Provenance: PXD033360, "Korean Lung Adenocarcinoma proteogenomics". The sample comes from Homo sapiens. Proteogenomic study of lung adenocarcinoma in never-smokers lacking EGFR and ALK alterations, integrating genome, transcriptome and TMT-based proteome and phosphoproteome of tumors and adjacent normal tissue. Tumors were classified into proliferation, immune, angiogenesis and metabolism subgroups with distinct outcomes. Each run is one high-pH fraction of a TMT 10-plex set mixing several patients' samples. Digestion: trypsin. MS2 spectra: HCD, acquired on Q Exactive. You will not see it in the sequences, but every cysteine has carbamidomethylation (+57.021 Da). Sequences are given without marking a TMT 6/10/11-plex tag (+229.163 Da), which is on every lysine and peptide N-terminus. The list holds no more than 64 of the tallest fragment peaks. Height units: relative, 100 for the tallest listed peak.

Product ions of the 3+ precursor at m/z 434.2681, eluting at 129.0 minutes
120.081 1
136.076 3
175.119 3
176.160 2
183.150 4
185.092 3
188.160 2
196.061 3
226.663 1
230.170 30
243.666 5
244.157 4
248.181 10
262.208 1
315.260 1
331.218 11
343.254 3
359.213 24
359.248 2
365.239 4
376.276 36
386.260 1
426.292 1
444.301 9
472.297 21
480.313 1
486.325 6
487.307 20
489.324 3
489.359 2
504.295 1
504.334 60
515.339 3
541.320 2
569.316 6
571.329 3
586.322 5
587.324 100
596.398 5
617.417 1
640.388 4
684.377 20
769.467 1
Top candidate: ELDPIQK, 99%
Formula: C53[13C]8H103N11[15N]2O17 | Calculated monoisotopic mass: 1299.7804 Da | Precursor error: +1.6 ppm | Precursor neutral mass: 1299.782 Da
Peak identities: 376.276 = y1; 504.334 = y2; 617.417 = y3; 359.213 = b1; 472.297 = b2; 587.324 = b3; 684.377 = b4; 359.248 = y1-NH3; 486.325 = y2-H2O; 487.307 = y2-NH3; 244.157 = y2-NH3++; 569.316 = b3-H2O; 331.218 = a1; 444.301 = a2; 230.170 = cleaved tag